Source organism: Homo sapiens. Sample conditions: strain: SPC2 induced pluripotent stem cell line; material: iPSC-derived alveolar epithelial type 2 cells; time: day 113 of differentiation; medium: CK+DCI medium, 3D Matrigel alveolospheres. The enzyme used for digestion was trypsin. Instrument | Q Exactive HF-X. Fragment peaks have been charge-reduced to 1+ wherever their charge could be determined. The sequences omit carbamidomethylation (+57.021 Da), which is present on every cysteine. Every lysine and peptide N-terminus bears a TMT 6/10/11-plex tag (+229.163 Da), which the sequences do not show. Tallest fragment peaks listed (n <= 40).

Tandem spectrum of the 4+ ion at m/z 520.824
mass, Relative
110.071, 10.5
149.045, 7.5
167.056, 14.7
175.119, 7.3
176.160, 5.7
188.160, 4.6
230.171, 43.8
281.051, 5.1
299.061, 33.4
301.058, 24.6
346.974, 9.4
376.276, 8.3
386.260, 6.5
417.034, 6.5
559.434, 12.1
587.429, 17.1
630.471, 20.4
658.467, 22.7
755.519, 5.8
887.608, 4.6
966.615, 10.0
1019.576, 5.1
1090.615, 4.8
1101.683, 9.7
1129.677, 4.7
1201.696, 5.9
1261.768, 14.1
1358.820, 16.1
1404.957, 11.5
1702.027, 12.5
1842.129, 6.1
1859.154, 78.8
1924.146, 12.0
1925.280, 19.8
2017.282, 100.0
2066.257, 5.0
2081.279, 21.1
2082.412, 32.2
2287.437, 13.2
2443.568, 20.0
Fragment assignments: 376.28 (y1), 587.43 (b1), 658.47 (b2), 755.52 (b3), 966.62 (b5), 1129.68 (b6), 887.61 (y4-CH4SO), 1261.77 (y7-CH4SO), 1358.82 (y8-CH4SO), 559.43 (a1), 630.47 (a2), 1101.68 (a6), 230.17 (intact tag)
Plausible peptides: {"KAPPNYAM(+15.99)KK": 0.99}
Chemical formula: C84[13C]16H166N18[15N]4O22S; Calculated mass: 2079.2686 Da; Intensity explained: 28%; Cleavages seen: 6 of 9; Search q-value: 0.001; Source protein: RNA polymerase-associated protein RTF1 homolog (RTF1, Q92541); Protein positions: 504-513; Residues whose order the peaks leave open: P4-N5, A7-K9